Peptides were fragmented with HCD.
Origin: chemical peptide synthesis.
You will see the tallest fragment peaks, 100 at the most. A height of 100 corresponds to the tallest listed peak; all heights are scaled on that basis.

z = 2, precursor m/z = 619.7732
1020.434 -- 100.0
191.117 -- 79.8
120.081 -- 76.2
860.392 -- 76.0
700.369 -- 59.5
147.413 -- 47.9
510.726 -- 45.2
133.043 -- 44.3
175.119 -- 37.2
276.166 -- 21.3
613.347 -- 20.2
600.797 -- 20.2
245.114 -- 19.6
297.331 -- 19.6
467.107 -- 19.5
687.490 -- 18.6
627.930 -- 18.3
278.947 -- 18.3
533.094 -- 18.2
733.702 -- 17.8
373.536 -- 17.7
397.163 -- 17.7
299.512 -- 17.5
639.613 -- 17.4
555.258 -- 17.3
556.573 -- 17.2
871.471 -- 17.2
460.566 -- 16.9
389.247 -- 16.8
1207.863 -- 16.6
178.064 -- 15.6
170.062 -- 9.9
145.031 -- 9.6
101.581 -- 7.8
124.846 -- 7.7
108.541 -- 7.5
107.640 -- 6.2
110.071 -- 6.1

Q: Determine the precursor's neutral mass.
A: First m/z − 1.00728, then × 2: 1237.532 Da.

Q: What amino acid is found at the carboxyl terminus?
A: Arginine, i.e. R.

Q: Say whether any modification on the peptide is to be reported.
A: Yes, it bears carbamidomethylation on C3 and carbamidomethylation on C4.

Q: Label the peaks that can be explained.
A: 175.119 (y1), 276.166 (y2), 389.247 (y3), 613.347 (y5), 700.369 (y6), 860.392 (y7), 1020.434 (y8), 510.726 (y8++), 191.117 (a2), 110.071 (imm. H), 120.081 (imm. F), 133.043 (imm. C(cam))

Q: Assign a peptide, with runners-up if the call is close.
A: AFC[Carbamidomethyl]C[Carbamidomethyl]SSHLTR, probability 0.99